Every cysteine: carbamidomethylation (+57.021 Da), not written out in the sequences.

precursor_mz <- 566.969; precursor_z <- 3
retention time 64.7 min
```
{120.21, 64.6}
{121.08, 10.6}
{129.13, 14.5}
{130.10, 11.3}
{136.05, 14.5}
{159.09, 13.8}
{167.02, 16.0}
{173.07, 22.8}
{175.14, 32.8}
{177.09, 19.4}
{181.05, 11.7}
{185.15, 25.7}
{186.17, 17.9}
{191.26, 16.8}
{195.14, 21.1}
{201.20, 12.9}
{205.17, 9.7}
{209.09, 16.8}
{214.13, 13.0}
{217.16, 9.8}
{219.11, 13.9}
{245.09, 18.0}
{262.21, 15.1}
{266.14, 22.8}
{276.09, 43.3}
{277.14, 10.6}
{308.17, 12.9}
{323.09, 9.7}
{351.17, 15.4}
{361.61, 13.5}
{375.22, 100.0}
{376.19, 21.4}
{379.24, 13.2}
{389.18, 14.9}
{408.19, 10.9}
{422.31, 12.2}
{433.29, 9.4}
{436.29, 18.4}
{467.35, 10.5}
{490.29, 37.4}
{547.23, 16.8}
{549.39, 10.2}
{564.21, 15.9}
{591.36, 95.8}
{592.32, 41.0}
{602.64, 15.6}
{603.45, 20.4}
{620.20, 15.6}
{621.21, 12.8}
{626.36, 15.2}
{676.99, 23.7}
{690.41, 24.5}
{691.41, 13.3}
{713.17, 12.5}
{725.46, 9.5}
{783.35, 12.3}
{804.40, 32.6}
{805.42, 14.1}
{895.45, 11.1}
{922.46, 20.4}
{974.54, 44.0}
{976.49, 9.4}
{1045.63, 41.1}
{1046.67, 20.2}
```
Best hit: AGFALGHAGINVTDLSR (99%)
PTMs: none
Molecular formula: C74H119N23O23
Intensity explained: 53%
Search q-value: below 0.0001
Observed mass: 1697.885 Da
Residues the ladder does not order: A1-G2, L5-H7, G9-I10
Ion assignments:
```
{120.21, 64.6} [immonium F]
{121.08, 10.6} [?]
{129.13, 14.5} [b2]
{130.10, 11.3} [?]
{136.05, 14.5} [?]
{159.09, 13.8} [?]
{167.02, 16.0} [?]
{173.07, 22.8} [?]
{175.14, 32.8} [y1]
{177.09, 19.4} [?]
{181.05, 11.7} [?]
{185.15, 25.7} [?]
{186.17, 17.9} [?]
{191.26, 16.8} [?]
{195.14, 21.1} [?]
{201.20, 12.9} [?]
{205.17, 9.7} [?]
{209.09, 16.8} [?]
{214.13, 13.0} [?]
{217.16, 9.8} [?]
{219.11, 13.9} [?]
{245.09, 18.0} [?]
{262.21, 15.1} [y2]
{266.14, 22.8} [?]
{276.09, 43.3} [b3]
{277.14, 10.6} [?]
{308.17, 12.9} [?]
{323.09, 9.7} [?]
{351.17, 15.4} [?]
{361.61, 13.5} [?]
{375.22, 100.0} [y3]
{376.19, 21.4} [y3 iso1]
{379.24, 13.2} [?]
{389.18, 14.9} [?]
{408.19, 10.9} [?]
{422.31, 12.2} [?]
{433.29, 9.4} [?]
{436.29, 18.4} [?]
{467.35, 10.5} [?]
{490.29, 37.4} [y4]
{547.23, 16.8} [?]
{549.39, 10.2} [?]
{564.21, 15.9} [?]
{591.36, 95.8} [y5]
{592.32, 41.0} [y5 iso1]
{602.64, 15.6} [?]
{603.45, 20.4} [?]
{620.20, 15.6} [?]
{621.21, 12.8} [?]
{626.36, 15.2} [a7]
{676.99, 23.7} [y13++]
{690.41, 24.5} [y6]
{691.41, 13.3} [y6 iso1]
{713.17, 12.5} [?]
{725.46, 9.5} [b8]
{783.35, 12.3} [?]
{804.40, 32.6} [y7]
{805.42, 14.1} [y7 iso1]
{895.45, 11.1} [b10]
{922.46, 20.4} [?]
{974.54, 44.0} [y9]
{976.49, 9.4} [?]
{1045.63, 41.1} [y10]
{1046.67, 20.2} [y10 iso1]
```

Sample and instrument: Sample from Mycolicibacterium smegmatis. Sample conditions: material: whole cells; medium: Middlebrook 7H9; time: mid-exponential phase (OD600 0.8); genotype: wild type. Proteins were subjected to digestion with trypsin. Mass spectrometer: Orbitrap Fusion. Expect fragment mass errors of up to 0.5 m/z.